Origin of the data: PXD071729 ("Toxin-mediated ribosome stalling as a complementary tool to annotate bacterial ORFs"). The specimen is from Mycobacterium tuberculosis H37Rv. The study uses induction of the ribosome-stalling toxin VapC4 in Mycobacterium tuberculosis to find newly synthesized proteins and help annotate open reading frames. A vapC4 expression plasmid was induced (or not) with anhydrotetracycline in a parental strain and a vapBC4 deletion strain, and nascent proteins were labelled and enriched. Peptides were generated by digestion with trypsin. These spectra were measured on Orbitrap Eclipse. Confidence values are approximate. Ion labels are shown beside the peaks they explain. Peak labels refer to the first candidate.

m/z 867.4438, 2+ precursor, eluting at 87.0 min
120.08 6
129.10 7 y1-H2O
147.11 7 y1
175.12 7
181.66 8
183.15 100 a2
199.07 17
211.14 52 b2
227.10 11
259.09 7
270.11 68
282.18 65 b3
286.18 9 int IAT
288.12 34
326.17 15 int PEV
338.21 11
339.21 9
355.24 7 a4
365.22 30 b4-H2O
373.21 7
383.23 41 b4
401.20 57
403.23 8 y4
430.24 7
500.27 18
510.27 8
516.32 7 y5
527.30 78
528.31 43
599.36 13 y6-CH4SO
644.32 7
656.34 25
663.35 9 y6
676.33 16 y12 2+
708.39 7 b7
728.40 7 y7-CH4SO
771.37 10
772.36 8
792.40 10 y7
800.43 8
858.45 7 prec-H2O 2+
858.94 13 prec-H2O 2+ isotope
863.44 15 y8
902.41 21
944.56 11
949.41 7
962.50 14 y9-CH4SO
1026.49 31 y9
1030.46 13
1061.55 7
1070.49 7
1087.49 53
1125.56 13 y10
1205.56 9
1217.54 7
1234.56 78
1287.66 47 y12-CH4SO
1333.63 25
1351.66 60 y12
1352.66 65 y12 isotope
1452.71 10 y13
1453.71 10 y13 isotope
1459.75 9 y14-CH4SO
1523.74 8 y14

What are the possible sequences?
PIATPEVYAEM(ox)LGQAK
Conf.: 99%
Likely also present: DTALVFGQMDEPPGTR, charge 2, m/z 867.41; its peaks: y1 175.12, b3 288.12, b4 401.20, y4 430.24, b5 500.27, y5 527.30, y6 656.34, y8 902.41, y9 1030.46, y10 1087.49, y11 1234.56, y12 1333.63